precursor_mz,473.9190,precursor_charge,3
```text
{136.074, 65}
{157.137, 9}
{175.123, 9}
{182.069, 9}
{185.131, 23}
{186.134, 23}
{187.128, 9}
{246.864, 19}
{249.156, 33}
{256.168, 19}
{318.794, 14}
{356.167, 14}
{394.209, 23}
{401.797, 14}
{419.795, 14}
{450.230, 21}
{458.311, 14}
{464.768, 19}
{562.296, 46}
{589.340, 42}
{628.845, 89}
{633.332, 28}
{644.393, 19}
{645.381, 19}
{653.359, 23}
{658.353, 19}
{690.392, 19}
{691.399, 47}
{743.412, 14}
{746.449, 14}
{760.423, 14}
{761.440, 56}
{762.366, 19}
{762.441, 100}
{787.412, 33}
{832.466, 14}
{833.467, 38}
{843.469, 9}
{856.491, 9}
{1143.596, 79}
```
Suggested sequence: YLRPQEAGWTAK
Confidence: 0.90
Modifications: none | Calculated monoisotopic mass: 1418.7306 Da | Intensity explained: 38% | Backbone bonds with an ion: 5 of 11 | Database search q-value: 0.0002 | Observed mass: 1418.735 Da
Marked peaks: immonium Y = 136.074, a2 = 249.156, b6²⁺ = 394.209, y5 = 562.296, y11²⁺ = 628.845, y6 = 633.332, y7 = 762.366, b6 = 787.412, y10 = 1143.596

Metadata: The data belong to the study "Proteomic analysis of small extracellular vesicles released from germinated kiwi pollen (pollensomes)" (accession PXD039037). Taxon: Actinidia chinensis. EVs pelleted by ultracentrifugation (100000 g) from germination medium, lysed in RIPA, S-trap trypsin digestion, RP-HPLC (C18 microflow) on TripleTOF 6600+, data-dependent acquisition (Top 30). Sample details: material: extracellular vesicles from pollen; treatment: germinated pollen; medium: germination medium (10% sucrose, boric acid, calcium nitrate). Proteins were proteolysed with trypsin. The peptides were measured on TripleTOF 6600.